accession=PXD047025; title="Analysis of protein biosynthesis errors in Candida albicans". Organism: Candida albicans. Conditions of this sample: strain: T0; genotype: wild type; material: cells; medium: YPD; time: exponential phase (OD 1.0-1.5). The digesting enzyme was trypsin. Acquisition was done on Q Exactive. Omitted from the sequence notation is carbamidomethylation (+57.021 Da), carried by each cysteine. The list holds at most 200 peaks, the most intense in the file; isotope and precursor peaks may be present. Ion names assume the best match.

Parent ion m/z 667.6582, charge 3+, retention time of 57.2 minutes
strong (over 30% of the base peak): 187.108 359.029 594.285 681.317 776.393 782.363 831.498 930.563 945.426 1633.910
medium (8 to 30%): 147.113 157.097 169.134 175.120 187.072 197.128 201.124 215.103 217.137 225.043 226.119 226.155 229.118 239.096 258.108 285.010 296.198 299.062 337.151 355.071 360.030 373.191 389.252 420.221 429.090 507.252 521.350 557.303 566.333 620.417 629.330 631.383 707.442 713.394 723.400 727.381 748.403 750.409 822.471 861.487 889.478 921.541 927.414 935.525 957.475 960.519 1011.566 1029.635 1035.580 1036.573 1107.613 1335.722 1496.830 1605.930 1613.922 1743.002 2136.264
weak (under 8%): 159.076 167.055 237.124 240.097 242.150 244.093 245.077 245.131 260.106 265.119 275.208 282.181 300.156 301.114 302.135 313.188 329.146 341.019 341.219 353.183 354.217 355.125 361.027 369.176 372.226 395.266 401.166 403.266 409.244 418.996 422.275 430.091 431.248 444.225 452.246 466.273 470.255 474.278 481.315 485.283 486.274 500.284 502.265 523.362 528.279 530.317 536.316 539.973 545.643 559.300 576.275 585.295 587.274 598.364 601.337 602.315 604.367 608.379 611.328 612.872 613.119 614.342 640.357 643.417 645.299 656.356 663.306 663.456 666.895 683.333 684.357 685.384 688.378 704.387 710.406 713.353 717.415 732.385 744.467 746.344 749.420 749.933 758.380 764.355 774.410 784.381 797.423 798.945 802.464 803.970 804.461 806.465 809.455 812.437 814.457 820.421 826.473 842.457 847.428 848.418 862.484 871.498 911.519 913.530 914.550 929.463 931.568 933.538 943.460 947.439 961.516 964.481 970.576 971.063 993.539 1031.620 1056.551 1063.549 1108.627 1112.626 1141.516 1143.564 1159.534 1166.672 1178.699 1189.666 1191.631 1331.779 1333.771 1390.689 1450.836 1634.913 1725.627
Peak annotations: 175.120: y1 +R | 420.221: y4 +GST | 507.252: y5 +S | 594.285: y6 +S | 681.317: y7 +S | 782.363: y8 +T | 945.426: y9 +Y | 1159.534: y11 +DV | 245.131: b2 +LM | 373.191: b3 +Q | 486.274: b4 +L | 713.394: b7 +AGV | 957.475: b9 +ED | 1056.551: b10 +V | 576.275: y6-H2O | 663.306: y7-H2O | 764.355: y8-H2O | 927.414: y9-H2O | 1141.516: y11-H2O | 217.137: a2 | 242.150: int LAG | 313.188: int QLA | 341.219: int LAGV | 401.166: int GVED | 444.225: int MQLA
Suggested sequence: LMQLAGVEDVYTSSSGSTR, very high
Mods: none | Molecular formula: C83H137N23O32S | Calculated mass: 1999.9521 Da | Bonds covered: 13 of 18 | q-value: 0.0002 | Protein match: Small ribosomal subunit protein uS5 (RPS21, Q5A900) | Species: Candida albicans | Precursor neutral mass: 1999.953 Da
Likely also present: DVSPKPVVVKYGLNHVVSLIENKK, 4+, precursor 666.39. Ions: 147.113: y1 | 215.103: b2 | 275.208: y2 | 302.135: b3 | 389.252: y3 | 723.400: b7 | 744.467: y6 | 822.471: b8 | 831.498: y7 | 921.541: b9 | 930.563: y8 | 1029.635: y9 | 1450.836: y13 | 1633.910: b15 | 2136.264: y19